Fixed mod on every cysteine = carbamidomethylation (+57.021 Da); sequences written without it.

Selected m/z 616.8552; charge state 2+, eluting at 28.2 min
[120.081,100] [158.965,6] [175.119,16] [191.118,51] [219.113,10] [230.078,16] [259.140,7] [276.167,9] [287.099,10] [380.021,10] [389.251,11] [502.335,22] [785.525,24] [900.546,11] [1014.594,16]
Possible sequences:
- AFNDGLIILTR: firm, 99%
Mods: none
Molecular formula: C56H93N15O16
Calculated mass: 1231.6925 Da
Mass error: +2.7 ppm
Bonds covered: 7 of 10
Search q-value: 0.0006
Measured neutral mass: 1231.696 Da
Order not fixed by the main ion series: A1-F2, G5-I7
Peak assignments:
- 120.08: imm F
- 191.12: a2
- 785.53: y7
- 502.34: y4
- 230.08: int(ND)
- 1014.59: y9
- 175.12: y1
- 900.55: y8
- 389.25: y3
- 287.10: int(NDG)
- 219.11: b2
- 276.17: y2
- 259.14: y2-17

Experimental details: Digestion of the proteins employed trypsin. The peptides were measured on Q Exactive.